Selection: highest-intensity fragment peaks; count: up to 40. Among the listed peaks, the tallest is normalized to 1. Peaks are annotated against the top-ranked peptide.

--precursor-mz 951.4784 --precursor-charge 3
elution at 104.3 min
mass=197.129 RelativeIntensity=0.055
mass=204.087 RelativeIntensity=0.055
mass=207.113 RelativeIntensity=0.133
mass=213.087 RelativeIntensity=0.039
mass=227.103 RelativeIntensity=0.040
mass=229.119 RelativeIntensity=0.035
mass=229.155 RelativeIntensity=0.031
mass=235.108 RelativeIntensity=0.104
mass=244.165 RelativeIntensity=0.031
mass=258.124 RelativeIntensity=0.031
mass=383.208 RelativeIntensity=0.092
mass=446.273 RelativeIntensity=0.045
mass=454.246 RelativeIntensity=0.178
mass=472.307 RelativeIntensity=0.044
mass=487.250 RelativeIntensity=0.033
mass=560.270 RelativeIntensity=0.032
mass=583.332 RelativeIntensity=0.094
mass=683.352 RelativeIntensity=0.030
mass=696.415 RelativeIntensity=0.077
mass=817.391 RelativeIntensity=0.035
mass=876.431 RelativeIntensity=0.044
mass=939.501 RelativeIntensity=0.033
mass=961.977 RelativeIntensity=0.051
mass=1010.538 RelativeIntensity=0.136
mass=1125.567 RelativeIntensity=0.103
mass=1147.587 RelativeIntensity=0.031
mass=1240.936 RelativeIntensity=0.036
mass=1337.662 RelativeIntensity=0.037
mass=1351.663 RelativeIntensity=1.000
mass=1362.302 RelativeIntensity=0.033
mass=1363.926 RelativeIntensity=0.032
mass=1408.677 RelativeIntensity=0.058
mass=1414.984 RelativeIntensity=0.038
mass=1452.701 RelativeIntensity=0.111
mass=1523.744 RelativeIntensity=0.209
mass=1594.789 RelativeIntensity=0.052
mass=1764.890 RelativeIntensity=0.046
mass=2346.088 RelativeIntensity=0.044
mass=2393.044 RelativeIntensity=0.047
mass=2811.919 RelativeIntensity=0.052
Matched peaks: 197.129 int. PV | 207.113 a2 | 227.103 int. EP | 229.119 int. DI | 235.108 b2 | 258.124 int. WA | 383.208 int. PVW | 446.273 y4 | 454.246 int. PVWA | 560.270 b5 | 583.332 y5 | 696.415 y6 | 817.391 b7 | 939.501 y8 | 961.977 y19++ | 1010.538 y9 | 1125.567 y10 | 1351.663 y12 | 1452.701 y13 | 1523.744 y14 | 1594.789 y15 | 1764.890 y17
Proposed sequence: AYEPVWAIGTGLAATPEDAQDIHASIR, 99%
PTMs: none
Calculated mass: 2851.4141 Da
Matched intensity: 79%
Backbone bonds with an ion: 15 of 26
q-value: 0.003
Neutral mass: 2851.413 Da
Peptide ends: one end was not made by the enzyme
Residues the ladder does not order: A1-Y2, E3-V5, W6-A7, G9-T10, G11-L12, P16-E17, Q20-D21, A24-R27

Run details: Proteins were subjected to digestion with trypsin. Instrument: Q Exactive.